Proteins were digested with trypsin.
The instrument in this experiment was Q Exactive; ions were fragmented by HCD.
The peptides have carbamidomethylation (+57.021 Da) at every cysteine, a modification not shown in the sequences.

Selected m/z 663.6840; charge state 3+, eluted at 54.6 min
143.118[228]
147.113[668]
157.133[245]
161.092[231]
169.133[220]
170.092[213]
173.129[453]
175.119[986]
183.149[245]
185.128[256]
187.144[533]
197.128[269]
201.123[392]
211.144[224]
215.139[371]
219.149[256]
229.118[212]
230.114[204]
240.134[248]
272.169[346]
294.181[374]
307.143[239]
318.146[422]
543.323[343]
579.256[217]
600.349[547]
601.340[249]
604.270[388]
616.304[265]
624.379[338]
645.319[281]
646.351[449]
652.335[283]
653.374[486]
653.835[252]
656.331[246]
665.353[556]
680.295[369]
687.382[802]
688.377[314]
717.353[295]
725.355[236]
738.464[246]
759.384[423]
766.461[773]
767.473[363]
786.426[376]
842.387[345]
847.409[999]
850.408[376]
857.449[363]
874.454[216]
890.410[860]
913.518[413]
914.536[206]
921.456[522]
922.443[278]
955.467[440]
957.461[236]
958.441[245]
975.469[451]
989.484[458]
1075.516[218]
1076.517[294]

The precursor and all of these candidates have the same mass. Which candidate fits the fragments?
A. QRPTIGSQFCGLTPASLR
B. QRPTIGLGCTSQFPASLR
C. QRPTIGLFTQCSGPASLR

Answer: C

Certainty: very strong, 99%
Peak labels:
- y1, 175.12
- y5^2, 272.17
- y5, 543.32
- y6, 600.35
- b6, 653.37
- y7, 687.38
- a7, 738.46
- b7, 766.46
- y8, 847.41
- b8, 913.52
- y9-H2O, 957.46
- y9-NH3, 958.44
- y9, 975.47
- y10, 1076.52